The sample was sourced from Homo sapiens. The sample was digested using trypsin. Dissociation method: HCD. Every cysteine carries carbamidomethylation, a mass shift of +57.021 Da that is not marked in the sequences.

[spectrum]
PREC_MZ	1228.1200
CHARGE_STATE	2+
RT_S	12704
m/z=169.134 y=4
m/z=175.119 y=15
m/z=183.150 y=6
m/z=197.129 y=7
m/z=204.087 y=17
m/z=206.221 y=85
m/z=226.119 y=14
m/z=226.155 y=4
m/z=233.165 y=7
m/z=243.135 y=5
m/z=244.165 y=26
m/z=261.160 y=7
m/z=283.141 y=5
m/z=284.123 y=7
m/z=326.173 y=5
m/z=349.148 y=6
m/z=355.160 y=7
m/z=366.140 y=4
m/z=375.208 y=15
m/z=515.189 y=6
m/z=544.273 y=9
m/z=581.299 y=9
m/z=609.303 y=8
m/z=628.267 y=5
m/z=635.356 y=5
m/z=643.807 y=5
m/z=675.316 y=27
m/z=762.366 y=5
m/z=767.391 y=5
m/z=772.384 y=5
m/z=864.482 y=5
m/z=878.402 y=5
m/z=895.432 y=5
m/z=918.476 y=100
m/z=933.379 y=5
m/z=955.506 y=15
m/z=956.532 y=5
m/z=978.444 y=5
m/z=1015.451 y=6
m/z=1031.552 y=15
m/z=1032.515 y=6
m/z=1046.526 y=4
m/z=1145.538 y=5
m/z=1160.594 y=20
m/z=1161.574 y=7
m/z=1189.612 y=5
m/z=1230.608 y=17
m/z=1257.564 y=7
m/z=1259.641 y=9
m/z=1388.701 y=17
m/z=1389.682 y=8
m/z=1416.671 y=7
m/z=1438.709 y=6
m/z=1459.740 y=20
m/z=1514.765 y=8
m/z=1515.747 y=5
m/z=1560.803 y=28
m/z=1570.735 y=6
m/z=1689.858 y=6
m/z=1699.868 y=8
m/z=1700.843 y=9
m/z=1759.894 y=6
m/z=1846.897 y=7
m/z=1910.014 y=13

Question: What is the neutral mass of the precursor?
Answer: 2454.225 Da, the result of (m/z minus 1.00728) times 2.

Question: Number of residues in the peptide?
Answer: It has 22 residues.

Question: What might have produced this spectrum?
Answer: FLSNFSAQTAEVEIPGEFLMPK
ID confidence: very high, 99%
Other possibilities: none found

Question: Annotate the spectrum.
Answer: 226.155 = y2-H2O, 233.165 = a2, 243.135 = internal EI, 244.165 = y2, 261.160 = b2, 284.123 = internal PGE, 349.148 = internal SNF, 375.208 = y3, 544.273 = internal PGEFL, 609.303 = b5, 635.356 = y5, 675.316 = internal PGEFLM, 772.384 = y14-NH3^2+, 878.402 = b8-NH3, 895.432 = b8, 918.476 = y8, 1031.552 = y9, 1160.594 = y10, 1388.701 = y12, 1459.740 = y13, 1560.803 = y14, 1759.894 = y16, 1846.897 = y17